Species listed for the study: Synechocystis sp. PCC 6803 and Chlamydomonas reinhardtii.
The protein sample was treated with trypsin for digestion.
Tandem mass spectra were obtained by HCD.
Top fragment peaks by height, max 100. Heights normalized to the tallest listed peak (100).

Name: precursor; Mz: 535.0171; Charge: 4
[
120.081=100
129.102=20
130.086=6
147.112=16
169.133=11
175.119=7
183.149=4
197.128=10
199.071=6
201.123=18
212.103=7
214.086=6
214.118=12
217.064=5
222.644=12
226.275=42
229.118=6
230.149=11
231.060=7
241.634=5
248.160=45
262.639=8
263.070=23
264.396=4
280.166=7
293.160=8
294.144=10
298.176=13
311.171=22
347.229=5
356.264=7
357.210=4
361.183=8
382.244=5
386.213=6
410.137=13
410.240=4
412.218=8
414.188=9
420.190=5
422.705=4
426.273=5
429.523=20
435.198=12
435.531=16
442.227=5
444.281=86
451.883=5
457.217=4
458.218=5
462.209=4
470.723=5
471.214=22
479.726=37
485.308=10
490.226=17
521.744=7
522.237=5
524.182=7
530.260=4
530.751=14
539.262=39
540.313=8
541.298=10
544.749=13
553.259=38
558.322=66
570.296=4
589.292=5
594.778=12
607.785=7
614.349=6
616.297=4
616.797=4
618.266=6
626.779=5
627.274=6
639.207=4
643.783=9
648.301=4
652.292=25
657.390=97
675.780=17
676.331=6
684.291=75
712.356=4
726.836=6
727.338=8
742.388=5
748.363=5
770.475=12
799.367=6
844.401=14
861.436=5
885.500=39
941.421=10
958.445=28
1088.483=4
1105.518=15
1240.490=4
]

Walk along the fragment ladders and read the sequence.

At charge 4+, a precursor m/z of 535.0171 gives a neutral mass of 2136.039 Da.

Here is the y series, read from the C-terminus and starting from water plus a proton (19.018):
y1 147.112: +128.094 = K
y2 248.160: +101.048 = T
y3 347.229: +99.069 = V
y4 444.281: +97.052 = P
y5 558.322: +114.041 = N
y6 657.390: +99.068 = V
y7 770.475: +113.085 = L/I
y8 885.500: +115.025 = D
Difference between MH+ and the last y ion: 1251.55 = a stretch that the mass alone does not identify

b ions: N-terminus first, starting mass one proton (1.007):
b ion 356.264: +355.257 = a stretch that the mass alone does not identify
b ion 485.308: +129.044 = E
b ion 614.349: +129.041 = E
b ion 844.401: +230.052 = perhaps D + D
b ion 958.445: +114.044 = N
b ion 1105.518: +147.073 = F

Given the precursor mass, the b ion at 1105.518 and the y ion at 885.500 break bonds that are 147.04 apart: M(+15.99)

Partial sequence: {355.257}EE{230.052}NFM[+15.9949]DLVNPVTK. Read L as L or I.

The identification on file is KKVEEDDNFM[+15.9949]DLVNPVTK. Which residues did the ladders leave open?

Gap 355.257 -> KKV (355.258)
Gap 230.052 -> DD (230.054)
The peptide's calculated mass is 2136.041 Da.

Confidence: confident, 99%
Ion assignments: 120.081 -> imm. F; 129.102 -> b2++; 130.086 -> y1-NH3; 147.112 -> y1; 169.133 -> PV-CO internal; 197.128 -> PV internal; 201.123 -> VT internal; 212.103 -> NP internal; 214.118 -> VN internal; 222.644 -> y4++; 229.118 -> VE internal; 230.149 -> y2-H2O; 231.060 -> DD internal; 248.160 -> y2; 263.070 -> M[+15.9949]D internal; 280.166 -> PVT-H2O internal; 298.176 -> PVT internal; 311.171 -> VNP internal; 347.229 -> y3; 356.264 -> b3; 357.210 -> KVE internal; 410.137 -> FM[+15.9949]D internal; 410.240 -> VNPV internal; 412.218 -> NPVT internal; 414.188 -> b7-NH3++; 422.705 -> b7++; 426.273 -> y4-H2O; 442.227 -> DLVN internal; 444.281 -> y4; 470.723 -> b8-H2O++; 471.214 -> b8-NH3++; 479.726 -> b8++; 485.308 -> b4; 524.182 -> DNFM[+15.9949] internal; 540.313 -> y5-H2O; 541.298 -> y5-NH3; 544.749 -> b9-NH3++; 553.259 -> b9++; 558.322 -> y5; 614.349 -> b5; 618.266 -> b10-NH3++; 626.779 -> b10++; 657.390 -> y6; 675.780 -> b11-NH3++; 684.291 -> b11++; 712.356 -> b6-NH3; 770.475 -> y7; 844.401 -> b7; 885.500 -> y8; 941.421 -> b8-NH3; 958.445 -> b8; 1088.483 -> b9-NH3; 1105.518 -> b9